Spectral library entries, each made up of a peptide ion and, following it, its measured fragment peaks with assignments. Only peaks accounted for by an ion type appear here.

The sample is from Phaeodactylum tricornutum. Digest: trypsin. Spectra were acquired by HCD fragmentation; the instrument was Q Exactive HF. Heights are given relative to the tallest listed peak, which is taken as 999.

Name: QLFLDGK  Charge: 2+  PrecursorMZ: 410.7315
- 120.081: 999 [imm. F]
- 204.134: 619 [y2]
- 129.102: 544 [y1-H2O]
- 319.161: 313 [y3]
- 147.113: 294 [y1]
- 130.086: 249 [y1-NH3]
- 224.139: 235 [b2-H2O]
- 432.245: 215 [y4]
- 579.313: 190 [y5]
- 233.164: 153 [internal LF-CO]
- 214.154: 153 [a2]
- 371.206: 134 [b3-H2O]
- 186.123: 129 [y2-H2O]
- 599.317: 99 [b5-H2O]
- 301.149: 98 [y3-H2O]
- 414.235: 58 [y4-H2O]
- 261.161: 51 [internal LF]
- 187.107: 40 [y2-NH3]
- 484.289: 28 [b4-H2O]
- 101.107: 24 [imm. K]
- 201.123: 24 [internal LD-CO]
- 229.116: 19 [internal LD]
Confidence in the match: secure, 99%

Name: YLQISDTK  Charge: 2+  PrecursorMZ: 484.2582
- 136.076: 999 [imm. Y]
- 129.102: 508 [y1-H2O]
- 249.160: 371 [a2]
- 248.160: 334 [y2]
- 147.113: 266 [y1]
- 130.086: 175 [y1-NH3]
- 450.218: 160 [y4]
- 563.302: 126 [y5]
- 101.071: 108 [imm. Q]
- 674.341: 100 [y6-NH3]
- 242.148: 89 [internal LQ]
- 173.128: 86 [internal IS-CO]
- 201.123: 43 [internal IS]
- 183.112: 42 [internal IS-H2O]
- 214.154: 42 [internal LQ-CO]
- 691.367: 39 [y6]
- 804.447: 35 [y7]
- 259.143: 30 [b2-H2O]
- 230.148: 26 [y2-H2O]
Confidence in the match: secure, 99%

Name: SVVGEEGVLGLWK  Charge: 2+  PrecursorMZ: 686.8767
- 159.113: 999 [a2]
- 187.108: 652 [b2]
- 129.102: 472 [y1-H2O]
- 616.380: 431 [y5]
- 147.112: 272 [y1]
- 333.192: 241 [y2]
- 130.086: 166 [y1-NH3]
- 102.055: 155 [imm. E]
- 159.091: 151 [imm. W]
- 772.465: 140 [y7]
- 446.274: 137 [y3]
Confidence in the match: secure, 99%

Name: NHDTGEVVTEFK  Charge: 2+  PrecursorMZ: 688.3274
- 129.102: 999 [y1-H2O]
- 252.109: 903 [b2]
- 235.083: 862 [b2-NH3]
- 147.113: 784 [y1]
- 110.071: 646 [imm. H]
- 294.180: 629 [y2]
- 130.086: 512 [y1-NH3]
- 120.081: 483 [imm. F]
- 524.267: 305 [y4]
- 753.314: 283 [b7]
- 654.249: 281 [b6]
- 102.055: 149 [imm. E]
- 201.123: 146 [internal VT]
- 199.071: 135 [internal DT-H2O]
- 276.169: 127 [y2-H2O]
- 224.115: 126 [a2]
- 349.119: 113 [b3-H2O]
- 217.081: 111 [internal DT]
- 417.220: 108 [y7-H2O++]
- 405.213: 103 [y3-H2O]
- 403.146: 102 [internal DTGE]
- 367.132: 102 [b3]
- 637.218: 96 [b6-NH3]
- 183.112: 95 [internal VT-H2O]
- 350.107: 91 [b3-NH3]
- 189.087: 87 [internal DT-CO]
- 1124.543: 85 [y10]
Confidence in the match: secure, 99%